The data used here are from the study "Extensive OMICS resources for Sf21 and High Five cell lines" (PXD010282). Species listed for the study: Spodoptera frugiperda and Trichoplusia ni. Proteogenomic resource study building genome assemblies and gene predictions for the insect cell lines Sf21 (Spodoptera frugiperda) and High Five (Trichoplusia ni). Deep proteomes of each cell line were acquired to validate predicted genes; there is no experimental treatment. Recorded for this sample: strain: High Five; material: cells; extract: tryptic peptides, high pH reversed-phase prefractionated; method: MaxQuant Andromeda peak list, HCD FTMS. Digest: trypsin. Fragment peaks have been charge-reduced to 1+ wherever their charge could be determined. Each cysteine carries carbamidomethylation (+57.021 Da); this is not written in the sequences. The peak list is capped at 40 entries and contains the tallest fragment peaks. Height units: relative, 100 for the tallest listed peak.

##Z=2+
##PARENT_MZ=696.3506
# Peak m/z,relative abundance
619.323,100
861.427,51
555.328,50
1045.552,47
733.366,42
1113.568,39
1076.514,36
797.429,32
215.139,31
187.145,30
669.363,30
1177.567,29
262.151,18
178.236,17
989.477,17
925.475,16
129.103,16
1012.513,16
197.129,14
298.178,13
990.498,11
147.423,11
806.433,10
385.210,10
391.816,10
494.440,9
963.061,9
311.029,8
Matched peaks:
y2 +SR 262.15
y5 +PM(+15.99)L 619.32
y6 +N 733.37
y7 +Q 861.43
y8 +Q 989.48
y9 +S 1076.51
y10 +T 1177.57
b2 +IT 215.14
y5-CH4SO 555.33
y6-CH4SO 669.36
y7-CH4SO 797.43
y9-CH4SO 1012.51
y10-CH4SO 1113.57
b2-H2O 197.13
b3-H2O 298.18
b4-H2O 385.21
a2 187.15
Interpretation: ITTSQQNPM(+15.99)LSR (secure, 99%)
Formula: C56H98N18O21S | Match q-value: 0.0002 | Precursor neutral mass: 1390.687 Da | Residues whose order the peaks leave open: I1-T2, P8-L10, S11-R12